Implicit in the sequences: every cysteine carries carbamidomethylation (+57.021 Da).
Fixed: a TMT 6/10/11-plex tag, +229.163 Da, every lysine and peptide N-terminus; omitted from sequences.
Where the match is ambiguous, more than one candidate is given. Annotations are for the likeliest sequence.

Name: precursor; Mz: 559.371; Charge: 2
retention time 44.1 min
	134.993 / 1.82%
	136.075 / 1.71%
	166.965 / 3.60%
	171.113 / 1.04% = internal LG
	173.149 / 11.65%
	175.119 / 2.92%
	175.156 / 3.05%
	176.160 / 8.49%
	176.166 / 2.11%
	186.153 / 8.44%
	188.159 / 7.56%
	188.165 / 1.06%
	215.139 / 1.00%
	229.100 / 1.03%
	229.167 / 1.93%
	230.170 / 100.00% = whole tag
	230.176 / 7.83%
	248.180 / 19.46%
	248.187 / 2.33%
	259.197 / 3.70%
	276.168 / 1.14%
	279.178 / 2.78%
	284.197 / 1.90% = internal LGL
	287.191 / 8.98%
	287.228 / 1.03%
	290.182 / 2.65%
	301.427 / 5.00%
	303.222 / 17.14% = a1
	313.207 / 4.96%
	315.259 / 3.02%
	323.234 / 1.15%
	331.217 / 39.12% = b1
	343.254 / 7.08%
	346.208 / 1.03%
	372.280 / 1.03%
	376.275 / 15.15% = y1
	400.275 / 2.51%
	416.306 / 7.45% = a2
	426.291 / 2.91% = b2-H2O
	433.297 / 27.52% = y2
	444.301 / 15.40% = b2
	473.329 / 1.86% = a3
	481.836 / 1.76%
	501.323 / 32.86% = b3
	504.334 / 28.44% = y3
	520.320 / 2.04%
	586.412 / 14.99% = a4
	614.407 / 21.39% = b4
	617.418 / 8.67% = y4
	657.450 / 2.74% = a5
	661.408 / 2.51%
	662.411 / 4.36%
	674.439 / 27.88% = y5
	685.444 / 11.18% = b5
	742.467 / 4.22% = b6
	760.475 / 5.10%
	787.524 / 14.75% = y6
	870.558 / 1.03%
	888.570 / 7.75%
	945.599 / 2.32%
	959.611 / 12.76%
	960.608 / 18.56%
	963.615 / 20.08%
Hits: {"TLGLAGK": 0.99}
Modified residues: only the fixed ones; Calculated monoisotopic mass: 1116.7272 Da; Backbone bonds with an ion: 6 of 6; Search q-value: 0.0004; From protein: Metabotropic glycine receptor (Gpr158, Q8C419)

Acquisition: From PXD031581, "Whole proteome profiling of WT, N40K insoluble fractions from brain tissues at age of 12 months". Derived from Mus musculus. Proteins were digested with trypsin. Tandem mass spectra were obtained on Q Exactive HF by means of HCD fragmentation.